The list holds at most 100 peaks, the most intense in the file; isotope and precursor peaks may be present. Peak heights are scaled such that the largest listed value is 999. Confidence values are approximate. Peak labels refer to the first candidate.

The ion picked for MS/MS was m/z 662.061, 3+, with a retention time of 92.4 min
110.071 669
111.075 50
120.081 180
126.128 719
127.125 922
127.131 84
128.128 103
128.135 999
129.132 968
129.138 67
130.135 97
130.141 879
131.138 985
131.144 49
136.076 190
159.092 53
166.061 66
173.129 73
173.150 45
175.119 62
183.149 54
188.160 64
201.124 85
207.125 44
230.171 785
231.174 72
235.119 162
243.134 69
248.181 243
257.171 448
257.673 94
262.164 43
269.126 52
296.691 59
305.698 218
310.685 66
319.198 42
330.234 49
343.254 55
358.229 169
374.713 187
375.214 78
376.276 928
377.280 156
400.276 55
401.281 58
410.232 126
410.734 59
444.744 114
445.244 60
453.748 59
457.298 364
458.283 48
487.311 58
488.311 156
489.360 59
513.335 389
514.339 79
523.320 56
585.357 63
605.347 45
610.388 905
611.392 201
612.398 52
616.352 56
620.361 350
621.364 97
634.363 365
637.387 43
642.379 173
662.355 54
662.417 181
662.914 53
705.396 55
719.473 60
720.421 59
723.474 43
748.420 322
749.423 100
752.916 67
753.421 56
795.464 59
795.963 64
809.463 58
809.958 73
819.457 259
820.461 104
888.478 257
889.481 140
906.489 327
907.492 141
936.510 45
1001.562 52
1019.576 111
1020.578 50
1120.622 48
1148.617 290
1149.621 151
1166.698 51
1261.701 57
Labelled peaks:
- immonium H, 110.07
- immonium H isotope, 111.08
- reporter ion, 126.13
- reporter ion, 127.13
- reporter ion, 127.13
- reporter ion, 128.13
- reporter ion, 128.14
- reporter ion, 129.13
- reporter ion, 129.14
- reporter ion, 130.14
- reporter ion, 130.14
- reporter ion, 131.14
- reporter ion, 131.14
- immonium Y, 136.08
- internal SL-CO, 173.13
- internal SL, 201.12
- internal PH-CO, 207.13
- whole tag, 230.17
- whole tag isotope, 231.17
- internal PH, 235.12
- internal LE, 243.13
- y2++, 257.17
- y2++ isotope, 257.67
- y3++, 305.70
- a1+, 330.23
- b1+, 358.23
- y1+, 376.28
- y1+ isotope, 377.28
- b2+, 457.30
- y2+, 513.34
- y2+ isotope, 514.34
- y3+, 610.39
- y3+ isotope, 611.39
- y3+ 2nd isotope, 612.40
- b3+, 620.36
- b3+ isotope, 621.36
- a4+, 720.42
- y4+, 723.47
- b4+, 748.42
- b4+ isotope, 749.42
- b5+, 819.46
- b5+ isotope, 820.46
- b6-H2O+, 888.48
- b6-H2O+ isotope, 889.48
- b6+, 906.49
- b6+ isotope, 907.49
- b7-H2O+, 1001.56
- b7+, 1019.58
- b7+ isotope, 1020.58
- a8+, 1120.62
- b8+, 1148.62
- b8+ isotope, 1149.62
- b9+, 1261.70
Match: (+229.16)-QVYQASLELIPHK(+229.16) [99%]
Mods: a TMT 6/10/11-plex tag on the N-terminus and a TMT 6/10/11-plex tag on K13
Molecular formula: C86[13C]8H152N20[15N]2O24
Calculated mass: 1983.1559 Da
Bonds covered: 12 of 12
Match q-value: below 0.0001
From protein: Crooked neck-like protein 1 (CRNKL1, Q9BZJ0)
Protein positions: 556-568
Protein's organism: Homo sapiens
Precursor neutral mass: 1983.161 Da

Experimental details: Species sampled: Homo sapiens. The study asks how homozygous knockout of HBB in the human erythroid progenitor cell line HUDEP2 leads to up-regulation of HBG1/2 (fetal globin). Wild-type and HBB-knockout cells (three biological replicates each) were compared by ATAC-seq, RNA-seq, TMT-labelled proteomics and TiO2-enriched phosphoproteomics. Recorded for this sample: strain: HUDEP2; material: cells; mixed conditions: wild type and HBB knockout. Proteolysis was carried out with trypsin. Peptides were fragmented with HCD and the spectra were recorded on LTQ Orbitrap.